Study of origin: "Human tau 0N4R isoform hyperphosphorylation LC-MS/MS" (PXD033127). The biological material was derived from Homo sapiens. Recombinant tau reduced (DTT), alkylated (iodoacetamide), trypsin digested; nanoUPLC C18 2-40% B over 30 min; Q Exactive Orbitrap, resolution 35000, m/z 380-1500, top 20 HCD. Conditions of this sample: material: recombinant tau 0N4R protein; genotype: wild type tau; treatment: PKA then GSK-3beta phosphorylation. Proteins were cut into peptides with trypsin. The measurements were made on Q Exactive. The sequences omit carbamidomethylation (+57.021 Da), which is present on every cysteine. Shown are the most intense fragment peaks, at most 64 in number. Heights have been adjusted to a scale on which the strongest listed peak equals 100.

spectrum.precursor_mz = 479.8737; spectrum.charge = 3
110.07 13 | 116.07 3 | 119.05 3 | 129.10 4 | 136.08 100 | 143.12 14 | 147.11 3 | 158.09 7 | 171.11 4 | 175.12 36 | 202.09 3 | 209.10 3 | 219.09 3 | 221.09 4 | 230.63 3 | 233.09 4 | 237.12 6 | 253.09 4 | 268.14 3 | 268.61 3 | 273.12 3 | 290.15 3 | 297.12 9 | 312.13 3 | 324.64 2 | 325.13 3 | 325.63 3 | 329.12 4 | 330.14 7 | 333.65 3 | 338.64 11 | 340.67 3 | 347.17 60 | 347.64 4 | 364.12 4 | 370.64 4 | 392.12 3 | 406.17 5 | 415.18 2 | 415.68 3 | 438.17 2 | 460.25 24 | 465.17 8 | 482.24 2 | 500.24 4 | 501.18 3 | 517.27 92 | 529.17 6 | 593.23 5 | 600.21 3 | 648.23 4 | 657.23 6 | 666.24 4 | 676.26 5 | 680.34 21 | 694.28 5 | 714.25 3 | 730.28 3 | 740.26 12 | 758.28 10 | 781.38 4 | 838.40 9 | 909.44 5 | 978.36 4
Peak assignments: 136.08 Y immonium; 517.27 y5; 347.17 y3; 175.12 y1; 460.25 y4; 680.34 y6; 143.12 int(GL-CO); 110.07 H immonium; 740.26 b7-H2O; 758.28 b7; 838.40 y8; 465.17 b4-CH4SO; 158.09 y1-NH3; 330.14 y3-NH3; 657.23 b6; 529.17 b4; 694.28 b7-CH4SO; 909.44 y9; 593.23 b6-CH4SO; 171.11 int(GL); 978.36 b9; 500.24 y5-NH3; 781.38 y7; 221.09 int(YG); 253.09 int(DH); 370.64 b7-H2O^2; 329.12 b6^2; 392.12 b3; 501.18 a4; 290.15 y2; 209.10 int(HA); 340.67 y6^2; 230.63 y4^2; 600.21 b5; 273.12 y2-NH3; 730.28 a7
Candidates, best first:
#1 M[Oxidation]EDHAGTYGLGDR - 98%
Modifications: oxidation on M1 | Theoretical neutral mass: 1436.5990 Da | Matched intensity: 82% | Bonds covered: 10 of 12 | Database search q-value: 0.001 | Taxon: Homo sapiens | Neutral mass: 1436.599 Da | Residues the ladder does not order: M1-D3